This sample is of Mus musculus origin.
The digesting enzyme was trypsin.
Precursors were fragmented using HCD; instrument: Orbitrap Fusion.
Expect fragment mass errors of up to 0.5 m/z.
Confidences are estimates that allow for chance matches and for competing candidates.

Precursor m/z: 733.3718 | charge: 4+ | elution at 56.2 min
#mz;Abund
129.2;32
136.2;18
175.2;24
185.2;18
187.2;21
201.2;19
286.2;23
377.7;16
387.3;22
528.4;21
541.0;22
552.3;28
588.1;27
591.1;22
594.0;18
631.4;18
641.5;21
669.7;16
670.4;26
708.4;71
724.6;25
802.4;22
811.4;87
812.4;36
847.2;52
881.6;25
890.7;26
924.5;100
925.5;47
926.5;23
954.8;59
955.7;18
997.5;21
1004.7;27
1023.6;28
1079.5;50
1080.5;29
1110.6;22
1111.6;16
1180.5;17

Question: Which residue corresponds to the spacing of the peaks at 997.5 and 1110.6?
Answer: It works out to 113.1, which fits leucine or isoleucine (L/I) (residue mass 113.1).

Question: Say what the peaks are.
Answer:
y1 +R 175.2
y4 +MMD 552.3
y6 +GV 708.4
y7 +C 811.4
y8 +L 924.5
y9 +V 1023.6
y22(3+) 802.4
b5 641.5
b6(2+) +L 377.7
b8 +QD 997.5
b9 +I 1110.6
b11(2+) +KT 670.4
b16(2+) 890.7
b17(2+) +Q 954.8
b15(2+) or y16(2+) 847.2
y7+i 812.4
y8+i 925.5
b9+i 1111.6

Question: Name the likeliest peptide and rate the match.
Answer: IREQNLQDIKTAGPQSQVLCGVMMDR (very high, 99%)

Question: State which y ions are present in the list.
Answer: y1, y4, y6, y7, y8, y9 and y22.

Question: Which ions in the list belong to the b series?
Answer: b5, b6, b8, b9, b11, b16 and b17.